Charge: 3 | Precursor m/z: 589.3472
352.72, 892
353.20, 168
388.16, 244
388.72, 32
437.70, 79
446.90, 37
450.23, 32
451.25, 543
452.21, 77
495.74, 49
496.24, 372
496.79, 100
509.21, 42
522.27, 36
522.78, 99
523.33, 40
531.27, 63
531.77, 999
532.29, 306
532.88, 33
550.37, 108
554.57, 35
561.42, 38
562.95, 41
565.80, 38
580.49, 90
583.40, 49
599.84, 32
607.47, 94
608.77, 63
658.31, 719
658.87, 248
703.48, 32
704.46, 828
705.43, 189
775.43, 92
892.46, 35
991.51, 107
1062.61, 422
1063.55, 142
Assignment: (+304.21)-N(+0.98)GTGVTGVAPGVK(+304.21)
Probability: 0.90
Not ruled out: -
Precursor error: -1.9 ppm
Share of listed intensity explained: 82%
Source protein: Secreted subtilisin-like protease (KY5_1732, A0A291Q4P7)
Protein positions: 247-259
Organism: Streptomyces formicae
Measured neutral mass: 1765.020 Da
Order taken from the database: N1-G7
Marked peaks:
352.72, 892 [y4²⁺]
353.20, 168 [?]
388.16, 244 [y5²⁺]
388.72, 32 [?]
437.70, 79 [?]
446.90, 37 [b7²⁺]
450.23, 32 [?]
451.25, 543 [y1]
452.21, 77 [y1 isotope]
495.74, 49 [?]
496.24, 372 [b8²⁺]
496.79, 100 [?]
509.21, 42 [?]
522.27, 36 [?]
522.78, 99 [b9-H2O²⁺]
523.33, 40 [?]
531.27, 63 [?]
531.77, 999 [b9²⁺]
532.29, 306 [?]
532.88, 33 [?]
550.37, 108 [y2]
554.57, 35 [?]
561.42, 38 [?]
562.95, 41 [?]
565.80, 38 [?]
580.49, 90 [b10²⁺]
583.40, 49 [precursor-H2O³⁺]
599.84, 32 [b11-H2O²⁺]
607.47, 94 [y3]
608.77, 63 [b11²⁺]
658.31, 719 [b12²⁺]
658.87, 248 [?]
703.48, 32 [?]
704.46, 828 [y4]
705.43, 189 [y4 isotope]
775.43, 92 [y5]
892.46, 35 [b7]
991.51, 107 [b8]
1062.61, 422 [b9]
1063.55, 142 [b9 isotope]

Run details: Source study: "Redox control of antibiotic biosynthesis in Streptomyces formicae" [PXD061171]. Sample from Streptomyces formicae. Experimental condition: material: whole-cell biomass; medium: SFM agar; time: 5 days growth. Protease used: trypsin. The spectra come from Orbitrap Eclipse, and fragmentation was by CID. Fragments were measured at unit resolution, so match them within 0.5 m/z.